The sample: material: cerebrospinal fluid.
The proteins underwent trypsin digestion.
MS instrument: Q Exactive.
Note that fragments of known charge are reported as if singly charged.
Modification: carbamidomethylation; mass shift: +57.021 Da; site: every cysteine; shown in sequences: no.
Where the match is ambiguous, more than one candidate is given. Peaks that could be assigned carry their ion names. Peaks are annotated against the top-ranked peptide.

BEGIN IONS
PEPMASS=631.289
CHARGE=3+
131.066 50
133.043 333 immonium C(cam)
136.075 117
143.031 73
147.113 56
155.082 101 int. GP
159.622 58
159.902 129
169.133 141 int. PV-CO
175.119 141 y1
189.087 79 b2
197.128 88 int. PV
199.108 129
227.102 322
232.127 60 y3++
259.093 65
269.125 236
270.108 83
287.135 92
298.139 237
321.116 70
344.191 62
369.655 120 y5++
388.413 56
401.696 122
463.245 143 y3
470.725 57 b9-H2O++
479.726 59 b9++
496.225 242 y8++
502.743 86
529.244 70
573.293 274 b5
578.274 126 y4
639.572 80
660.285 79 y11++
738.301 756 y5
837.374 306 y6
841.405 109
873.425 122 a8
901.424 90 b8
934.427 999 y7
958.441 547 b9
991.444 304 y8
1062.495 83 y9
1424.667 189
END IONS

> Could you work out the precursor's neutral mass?
(m/z − 1.00728) × 3 = 1890.845 Da.

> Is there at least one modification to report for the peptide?
No modifications to list.

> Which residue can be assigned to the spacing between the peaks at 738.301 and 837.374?
Peak-to-peak difference 99.073; matches valine (V), residue mass 99.068.

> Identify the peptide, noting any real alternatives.
* TSIRDPCAGPVCDCKR | very strong

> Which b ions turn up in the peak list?
b2, b5, b8 and b9.

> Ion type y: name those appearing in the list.
y1, y3, y4, y5, y6, y7, y8, y9 and y11.